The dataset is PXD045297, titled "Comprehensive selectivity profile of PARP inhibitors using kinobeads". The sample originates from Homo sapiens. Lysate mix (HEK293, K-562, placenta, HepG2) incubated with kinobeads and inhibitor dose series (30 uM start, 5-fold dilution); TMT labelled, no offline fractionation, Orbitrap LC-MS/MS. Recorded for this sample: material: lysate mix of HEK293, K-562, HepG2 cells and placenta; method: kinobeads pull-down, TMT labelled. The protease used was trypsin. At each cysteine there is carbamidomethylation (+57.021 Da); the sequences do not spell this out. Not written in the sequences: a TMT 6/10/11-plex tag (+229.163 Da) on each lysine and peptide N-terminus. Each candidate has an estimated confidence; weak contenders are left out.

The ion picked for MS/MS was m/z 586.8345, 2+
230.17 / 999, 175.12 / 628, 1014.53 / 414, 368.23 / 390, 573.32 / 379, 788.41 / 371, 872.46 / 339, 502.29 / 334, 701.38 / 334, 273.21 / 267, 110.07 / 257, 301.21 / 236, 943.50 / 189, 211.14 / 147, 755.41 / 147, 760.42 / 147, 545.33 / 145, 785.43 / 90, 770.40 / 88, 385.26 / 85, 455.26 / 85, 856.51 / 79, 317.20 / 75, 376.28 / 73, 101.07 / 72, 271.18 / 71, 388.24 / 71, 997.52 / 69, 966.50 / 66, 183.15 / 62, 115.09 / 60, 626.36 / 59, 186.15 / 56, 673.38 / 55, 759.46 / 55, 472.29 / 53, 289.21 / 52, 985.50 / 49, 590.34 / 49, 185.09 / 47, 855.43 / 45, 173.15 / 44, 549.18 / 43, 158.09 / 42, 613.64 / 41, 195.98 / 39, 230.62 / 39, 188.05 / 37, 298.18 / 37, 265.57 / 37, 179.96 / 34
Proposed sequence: ASGGAQSPLR (0.99)
Calculated mass: 1171.6512 Da | Mass error: +2.7 ppm | Explained intensity: 73% | Cleavages seen: 7 of 9 | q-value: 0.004 | Protein match: Ankyrin repeat domain-containing protein 54 (ANKRD54, Q6NXT1) | Protein positions: 57-66 | Protein's organism: Homo sapiens
Annotation: imm. Q (101.07); y1-NH3 (158.09); y1 (175.12); int. PL-CO (183.15); int. SP (185.09); int. PL (211.14); whole tag (230.17); y2-NH3 (271.18); a1 (273.21); b1 (301.21); y3-NH3 (368.23); y3 (385.26); b2 (388.24); y4-NH3 (455.26); y4 (472.29); b4 (502.29); a5 (545.33); b5 (573.32); a6 (673.38); b6 (701.38); a7 (760.42); b7-H2O (770.40); y8 (785.43); b7 (788.41); y9-NH3 (855.43); y9 (872.46)